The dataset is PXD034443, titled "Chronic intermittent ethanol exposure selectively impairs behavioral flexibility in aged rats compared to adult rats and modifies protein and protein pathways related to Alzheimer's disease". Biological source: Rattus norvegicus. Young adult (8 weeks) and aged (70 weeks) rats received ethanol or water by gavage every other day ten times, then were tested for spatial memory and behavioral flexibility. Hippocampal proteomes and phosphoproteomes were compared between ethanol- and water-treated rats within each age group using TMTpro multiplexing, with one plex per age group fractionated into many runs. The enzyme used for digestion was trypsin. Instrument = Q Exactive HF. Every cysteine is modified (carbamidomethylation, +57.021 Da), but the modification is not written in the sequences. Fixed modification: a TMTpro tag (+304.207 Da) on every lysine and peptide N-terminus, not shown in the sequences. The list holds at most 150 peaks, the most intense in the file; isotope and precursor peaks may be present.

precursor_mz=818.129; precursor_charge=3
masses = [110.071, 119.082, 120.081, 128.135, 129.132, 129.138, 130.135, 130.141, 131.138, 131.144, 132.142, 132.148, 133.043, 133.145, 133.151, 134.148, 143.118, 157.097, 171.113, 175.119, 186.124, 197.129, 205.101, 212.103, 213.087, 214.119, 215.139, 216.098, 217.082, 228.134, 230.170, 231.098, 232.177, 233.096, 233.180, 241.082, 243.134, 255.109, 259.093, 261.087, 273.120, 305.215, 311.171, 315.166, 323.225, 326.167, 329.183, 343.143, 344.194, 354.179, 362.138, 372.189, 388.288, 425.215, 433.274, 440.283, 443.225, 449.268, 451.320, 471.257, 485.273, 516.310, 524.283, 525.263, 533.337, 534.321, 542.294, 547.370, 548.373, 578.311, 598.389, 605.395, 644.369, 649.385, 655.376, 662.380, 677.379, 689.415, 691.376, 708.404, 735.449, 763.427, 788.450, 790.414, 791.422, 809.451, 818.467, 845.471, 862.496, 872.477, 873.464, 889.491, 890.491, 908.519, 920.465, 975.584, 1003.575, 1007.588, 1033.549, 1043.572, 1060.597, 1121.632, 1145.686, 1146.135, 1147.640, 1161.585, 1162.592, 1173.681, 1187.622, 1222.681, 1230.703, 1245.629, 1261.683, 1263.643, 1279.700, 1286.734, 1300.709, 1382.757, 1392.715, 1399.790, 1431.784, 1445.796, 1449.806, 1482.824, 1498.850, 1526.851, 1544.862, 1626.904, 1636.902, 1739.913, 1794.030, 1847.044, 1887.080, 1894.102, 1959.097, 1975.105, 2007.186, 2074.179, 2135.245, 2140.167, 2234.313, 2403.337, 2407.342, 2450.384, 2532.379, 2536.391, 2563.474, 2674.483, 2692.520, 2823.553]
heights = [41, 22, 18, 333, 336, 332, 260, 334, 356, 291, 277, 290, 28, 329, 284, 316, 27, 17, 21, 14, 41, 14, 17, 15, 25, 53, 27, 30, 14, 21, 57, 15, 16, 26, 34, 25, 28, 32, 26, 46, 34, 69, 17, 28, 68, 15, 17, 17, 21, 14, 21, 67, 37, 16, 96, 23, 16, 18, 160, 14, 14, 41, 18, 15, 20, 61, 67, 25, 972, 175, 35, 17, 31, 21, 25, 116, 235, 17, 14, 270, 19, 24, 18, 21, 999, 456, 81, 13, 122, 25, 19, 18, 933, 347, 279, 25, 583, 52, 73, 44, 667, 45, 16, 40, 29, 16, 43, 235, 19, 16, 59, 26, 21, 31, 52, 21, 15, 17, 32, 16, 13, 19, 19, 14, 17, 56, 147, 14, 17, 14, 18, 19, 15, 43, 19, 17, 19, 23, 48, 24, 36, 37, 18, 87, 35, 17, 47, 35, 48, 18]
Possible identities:
1. GSEVNVIGIGTNVVTCPK (99%)
Mods: only the fixed ones
Matched intensity: 79%
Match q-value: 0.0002
Measured neutral mass: 2451.365 Da
Interpreted peaks:
- 791.422: b5+
- 548.373: y2+
- 890.491: b6+
- 1060.597: b8+
- 1003.575: b7+
- 809.451: y4+
- 131.138: reporter ion
- 908.519: y5+
- 129.132: reporter ion
- 130.141: reporter ion
- 128.135: reporter ion
- 129.138: reporter ion
- 133.145: reporter ion
- 134.148: reporter ion
- 131.144: reporter ion
- 132.148: reporter ion
- 133.151: reporter ion
- 132.142: reporter ion
- 708.404: y3+
- 130.135: reporter ion
- 677.379: b4+
- 1173.681: b9+
- 578.311: b3+
- 451.320: y1+
- 1544.862: b13+
- 862.496: a6+
- 305.215: intact tag
- 372.189: internal-GTNV
- 1230.703: b10+
- 1526.851: b13-H2O+
- 214.119: internal-VN
- 1279.700: y9+
- 1007.588: y6+
- 1121.632: y7+
- 1043.572: b8-NH3+
- 186.124: internal-VN-CO
- 273.120: internal-GTN
- 255.109: internal-GTN-H2O
- 216.098: internal-TN
- 133.043: imm. C(cam)
- 315.166: internal-TNV
- 143.118: internal-IG-CO
- 872.477: b6-H2O+
- 975.584: a7+
- 763.427: a5+
- 1261.683: y9-H2O+
- 228.134: internal-GIG
- 171.113: internal-IG
- 649.385: a4+
- 1449.806: y11+
- 1445.796: b12+
- 873.464: b6-NH3+
- 449.268: b2+
- 329.183: internal-GIGT
- 1145.686: a9+
- 1222.681: y8+
- 217.082: internal-SE
- 1626.904: b14-NH3+
- 691.376: y3-NH3+
- 1431.784: y11-H2O+